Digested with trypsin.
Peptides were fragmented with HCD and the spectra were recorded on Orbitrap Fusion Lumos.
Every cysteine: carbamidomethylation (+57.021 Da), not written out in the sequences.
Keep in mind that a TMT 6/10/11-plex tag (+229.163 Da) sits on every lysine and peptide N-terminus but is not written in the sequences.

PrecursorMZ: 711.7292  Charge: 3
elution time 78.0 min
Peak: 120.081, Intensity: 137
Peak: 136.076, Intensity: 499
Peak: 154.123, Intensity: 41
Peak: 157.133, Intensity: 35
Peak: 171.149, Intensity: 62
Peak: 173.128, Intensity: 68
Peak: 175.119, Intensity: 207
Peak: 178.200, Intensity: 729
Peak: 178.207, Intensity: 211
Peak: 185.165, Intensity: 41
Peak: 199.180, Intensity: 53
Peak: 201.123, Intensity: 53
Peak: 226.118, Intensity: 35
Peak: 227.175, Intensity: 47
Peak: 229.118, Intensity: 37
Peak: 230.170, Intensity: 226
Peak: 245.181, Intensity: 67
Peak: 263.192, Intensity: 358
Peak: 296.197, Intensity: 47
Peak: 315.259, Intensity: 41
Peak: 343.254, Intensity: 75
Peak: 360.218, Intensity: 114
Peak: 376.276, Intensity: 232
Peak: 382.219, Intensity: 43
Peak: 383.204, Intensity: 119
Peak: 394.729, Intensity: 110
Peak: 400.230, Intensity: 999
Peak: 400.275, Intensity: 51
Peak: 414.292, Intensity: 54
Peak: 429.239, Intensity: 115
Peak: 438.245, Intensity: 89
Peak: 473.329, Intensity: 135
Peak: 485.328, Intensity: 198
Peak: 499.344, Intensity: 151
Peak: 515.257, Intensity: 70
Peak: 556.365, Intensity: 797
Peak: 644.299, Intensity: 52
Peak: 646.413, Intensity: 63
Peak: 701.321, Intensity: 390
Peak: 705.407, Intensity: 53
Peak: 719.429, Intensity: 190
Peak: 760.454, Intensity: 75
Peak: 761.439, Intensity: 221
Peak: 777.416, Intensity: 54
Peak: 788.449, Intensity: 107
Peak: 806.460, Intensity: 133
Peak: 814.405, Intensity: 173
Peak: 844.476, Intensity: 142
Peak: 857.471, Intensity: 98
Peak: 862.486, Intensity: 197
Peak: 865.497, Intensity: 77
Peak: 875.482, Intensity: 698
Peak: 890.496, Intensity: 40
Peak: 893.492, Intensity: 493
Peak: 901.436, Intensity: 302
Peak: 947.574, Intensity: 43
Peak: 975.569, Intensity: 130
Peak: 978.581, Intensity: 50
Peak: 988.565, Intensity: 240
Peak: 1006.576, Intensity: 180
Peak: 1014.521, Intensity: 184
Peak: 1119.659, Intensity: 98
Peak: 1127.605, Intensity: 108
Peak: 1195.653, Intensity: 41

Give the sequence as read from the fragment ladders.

A neutral mass of 2132.166 Da follows from the precursor at m/z 711.7292 with charge 3+.

y series, read from the C-terminus, starting from water plus a proton (19.018):
y1 175.119: +156.101 = R
y3 400.230: +225.111 = maybe P + Q; order not shown
y4 515.257: +115.027 = D
y5 644.299: +129.042 = E
y6 701.321: +57.022 = G
y7 814.405: +113.084 = L/I
y8 901.436: +87.031 = S
y9 1014.521: +113.085 = L/I
y10 1127.605: +113.084 = L/I
The gap from the last y ion to the whole peptide (MH+) is 1005.57, which corresponds to an open gap

b ions in order from the N-terminus, measured from a proton (1.007):
b1 343.254: +342.247 = L/I with the terminal +229.16
b2 414.292: +71.038 = A
b3 485.328: +71.036 = A
b4 556.365: +71.037 = A
b5 719.429: +163.064 = Y
b6 806.460: +87.031 = S
b7 893.492: +87.032 = S
b8 1006.576: +113.084 = L/I
b9 1119.659: +113.083 = L/I

These steps get as far as LAAAYSSLLLSLGED<gap 225.111>R, leaving the gaps open. Each L may be isoleucine.

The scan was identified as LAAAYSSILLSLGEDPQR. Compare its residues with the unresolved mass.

225.111: PQ, 225.111 by calculation
The whole peptide comes to 2132.168 Da, against 2132.166 measured.

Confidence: 99%
Fragment ions: 400.230 y3; 556.365 b4; 875.482 b7-H2O; 136.076 Y immonium; 893.492 b7; 701.321 y6; 901.436 y8; 988.565 b8-H2O; 230.170 whole tag; 175.119 y1; 485.328 b3; 719.429 b5; 1014.521 y9; 1006.576 b8; 814.405 y7; 806.460 b6; 383.204 y3-NH3; 1127.605 y10; 788.449 b6-H2O; 1119.659 b9; 865.497 a7; 343.254 b1; 515.257 y4; 173.128 internal-SI-CO; 414.292 b2; 201.123 internal-SI; 199.180 internal-IL-CO; 644.299 y5; 978.581 a8; 227.175 internal-IL; 382.219 y3-H2O; 315.259 a1; 226.118 internal-PQ